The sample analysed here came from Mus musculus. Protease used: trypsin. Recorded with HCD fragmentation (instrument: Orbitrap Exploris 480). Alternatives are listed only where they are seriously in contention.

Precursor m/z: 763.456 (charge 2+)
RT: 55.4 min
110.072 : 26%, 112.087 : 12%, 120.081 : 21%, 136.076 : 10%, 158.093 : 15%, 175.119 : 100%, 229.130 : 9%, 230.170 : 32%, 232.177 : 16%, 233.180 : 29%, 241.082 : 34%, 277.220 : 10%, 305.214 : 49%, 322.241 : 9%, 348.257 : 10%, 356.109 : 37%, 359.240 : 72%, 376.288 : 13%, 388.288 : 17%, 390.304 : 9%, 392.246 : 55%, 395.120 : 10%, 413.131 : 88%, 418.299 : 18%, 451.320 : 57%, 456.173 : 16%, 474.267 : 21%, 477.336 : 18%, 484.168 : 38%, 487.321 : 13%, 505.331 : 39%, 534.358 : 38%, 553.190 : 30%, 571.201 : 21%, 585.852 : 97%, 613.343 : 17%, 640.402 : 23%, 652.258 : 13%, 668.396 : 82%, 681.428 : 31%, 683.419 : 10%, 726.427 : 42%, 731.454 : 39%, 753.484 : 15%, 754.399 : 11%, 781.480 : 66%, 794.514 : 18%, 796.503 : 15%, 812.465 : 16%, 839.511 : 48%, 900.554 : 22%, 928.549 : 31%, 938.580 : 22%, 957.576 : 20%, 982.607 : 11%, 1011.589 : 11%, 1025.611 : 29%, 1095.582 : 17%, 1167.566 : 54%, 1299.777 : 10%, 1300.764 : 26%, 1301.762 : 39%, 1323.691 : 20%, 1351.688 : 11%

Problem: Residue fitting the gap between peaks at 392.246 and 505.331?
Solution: Delta = 113.085; match: leucine or isoleucine (L/I) (residue mass 113.084).

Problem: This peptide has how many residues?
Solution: It contains 7 residues.

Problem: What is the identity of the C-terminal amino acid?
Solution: The residue is lysine (K).

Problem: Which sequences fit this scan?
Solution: [TMTpro]-SIYLFM[Oxidation]K[TMTpro] [0.99]

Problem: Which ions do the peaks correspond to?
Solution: 451.320 -> y1; 392.246 -> b1; 505.331 -> b2; 668.396 -> b3; 781.480 -> b4; 928.549 -> b5; 534.358 -> y2-CH4SO; 681.428 -> y3-CH4SO; 794.514 -> y4-CH4SO; 957.576 -> y5-CH4SO; 487.321 -> b2-H2O; 1011.589 -> b6-CH4SO; 477.336 -> a2; 640.402 -> a3; 753.484 -> a4; 900.554 -> a5; 731.454 -> parent-CH4SO²⁺; 120.081 -> F immonium; 136.076 -> Y immonium; 305.214 -> tag ion

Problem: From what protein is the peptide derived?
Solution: MICOS complex subunit Mic27 (Apool, Q78IK4), residues 81 to 87.

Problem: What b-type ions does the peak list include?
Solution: b1, b2, b3, b4 and b5.

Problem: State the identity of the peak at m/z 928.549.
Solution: m/z 928.549 is labelled b5, which refers to the first 5 residues (SIYLF), charge 1+.